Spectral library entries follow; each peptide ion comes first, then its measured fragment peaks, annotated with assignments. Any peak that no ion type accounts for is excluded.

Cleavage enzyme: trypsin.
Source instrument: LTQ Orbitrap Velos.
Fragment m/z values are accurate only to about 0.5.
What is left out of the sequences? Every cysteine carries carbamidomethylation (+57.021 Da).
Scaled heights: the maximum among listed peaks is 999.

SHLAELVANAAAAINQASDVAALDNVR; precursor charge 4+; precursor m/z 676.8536
503.43/999 (y4)
616.37/533 (y5)
687.41/532 (y6)
758.38/496 (y7)
850.14/476 (y17 2+)
610.45/475 (b13 2+)
924.57/449 (b19 2+)
814.56/436 (y16 2+)
743.56/414 (y14 2+)
574.95/381 (b12 2+)
779.00/369 (y15 2+)
539.45/306 (b11 2+)
504.30/293 (y4 13C)
617.43/278 (y5 13C)
666.85/221 (b14 2+)
1045.23/183 (b22 2+)
688.37/183 (y6 13C)
759.41/165 (y7 13C)
788.10/128 (b16 2+)
657.98/128 (b14-H2O 2+)
388.23/114 (y3)
750.41/94 (b7)
Confidence: 0.99

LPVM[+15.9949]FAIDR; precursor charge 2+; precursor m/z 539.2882
482.95/999 (y8 2+)
621.44/259 (y5)
768.40/246 (y6)
867.45/170 (y7)
474.41/155 (y4)
Confidence: 0.99